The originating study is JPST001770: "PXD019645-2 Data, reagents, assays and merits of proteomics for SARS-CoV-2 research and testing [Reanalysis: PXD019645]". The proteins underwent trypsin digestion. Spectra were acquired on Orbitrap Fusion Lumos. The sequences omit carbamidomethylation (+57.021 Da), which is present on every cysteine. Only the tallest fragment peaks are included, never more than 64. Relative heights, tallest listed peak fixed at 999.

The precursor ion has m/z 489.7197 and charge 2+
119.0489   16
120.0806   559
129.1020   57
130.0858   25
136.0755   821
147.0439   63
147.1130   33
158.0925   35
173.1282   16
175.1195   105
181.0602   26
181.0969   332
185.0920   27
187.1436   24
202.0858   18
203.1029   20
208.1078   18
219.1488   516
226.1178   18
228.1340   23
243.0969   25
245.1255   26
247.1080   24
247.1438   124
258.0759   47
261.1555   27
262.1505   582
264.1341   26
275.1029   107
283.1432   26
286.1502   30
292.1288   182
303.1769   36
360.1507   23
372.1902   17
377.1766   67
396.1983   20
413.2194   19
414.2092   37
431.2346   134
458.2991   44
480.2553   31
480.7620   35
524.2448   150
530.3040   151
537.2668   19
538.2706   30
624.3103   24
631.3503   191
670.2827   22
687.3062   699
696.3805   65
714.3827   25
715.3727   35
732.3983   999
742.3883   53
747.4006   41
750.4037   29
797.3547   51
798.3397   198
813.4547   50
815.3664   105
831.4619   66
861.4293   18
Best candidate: YQYFDSR
Estimated confidence: 0.99
Modifications: none; Elemental formula: C45H59N11O14; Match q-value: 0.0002
Matched peaks: 175.1195: y1+, 262.1505: y2+, 377.1766: y3+, 524.2448: y4+, 687.3062: y5+, 815.3664: y6+, 292.1288: b2+, 158.0925: y1-NH3+, 245.1255: y2-NH3+, 360.1507: y3-NH3+, 670.2827: y5-NH3+, 797.3547: y6-H2O+, 798.3397: y6-NH3+, 275.1029: b2-NH3+, 264.1341: a2+, 120.0806: immonium F, 136.0755: immonium Y